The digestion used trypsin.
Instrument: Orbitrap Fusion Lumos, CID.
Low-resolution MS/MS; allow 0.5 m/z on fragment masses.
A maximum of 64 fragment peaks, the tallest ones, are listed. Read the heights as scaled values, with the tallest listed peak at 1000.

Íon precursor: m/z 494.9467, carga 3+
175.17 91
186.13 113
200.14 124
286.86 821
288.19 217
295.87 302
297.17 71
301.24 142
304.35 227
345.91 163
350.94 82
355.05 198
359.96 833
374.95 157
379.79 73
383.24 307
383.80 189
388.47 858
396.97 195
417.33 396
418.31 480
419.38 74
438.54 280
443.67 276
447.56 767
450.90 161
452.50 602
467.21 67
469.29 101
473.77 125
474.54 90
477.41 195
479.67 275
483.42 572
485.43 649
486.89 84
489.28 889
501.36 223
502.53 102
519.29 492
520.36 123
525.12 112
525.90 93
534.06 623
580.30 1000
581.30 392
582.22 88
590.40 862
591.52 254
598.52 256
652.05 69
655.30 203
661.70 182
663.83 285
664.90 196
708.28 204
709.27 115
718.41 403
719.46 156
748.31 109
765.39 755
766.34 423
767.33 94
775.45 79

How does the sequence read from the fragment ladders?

The uncharged mass of the precursor at m/z 494.9467 (3+) is 1481.818 Da.

Beginning at water plus a proton (19.018), read the y ions from the C-terminus:
y1 175.17: +156.15 = R
y2 288.19: +113.02 = L/I
y3 417.33: +129.14 = E
y4 580.30: +162.97 = Y
y5 708.28: +127.98 = Q
y6 765.39: +57.11 = G
Whole peptide (MH+) minus the last y ion: 717.44 = a gap of unknown composition

b ions, from the N-terminus, starting at a proton (1.007):
b1 418.31: +417.30 = L/I with the terminal +304.21
b2 519.29: +100.98 = T
b3 590.40: +71.11 = A
b4 718.41: +128.01 = Q
b5 775.45: +57.04 = G

Answer: the peptide is [TMTpro]-ITAQGQYELR, with calculated mass 1481.816 Da. The steps do not tell L from I, so the letters chosen there are not shown by the ladders.

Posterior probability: 99%
Annotation:
175.17  y1
288.19  y2
383.24  y6^2
388.47  b5^2
417.33  y3
418.31  b1
419.38  b1 isotope
447.56  y7^2
452.50  b6^2
489.28  precursor-H2O^3
501.36  b2-H2O
502.53  b2-H2O isotope
519.29  b2
520.36  b2 isotope
534.06  b7^2
580.30  y4
581.30  y4 isotope
590.40  b3
591.52  b3 isotope
598.52  b8^2
708.28  y5
709.27  y5 isotope
718.41  b4
719.46  b4 isotope
765.39  y6
766.34  y6 isotope
775.45  b5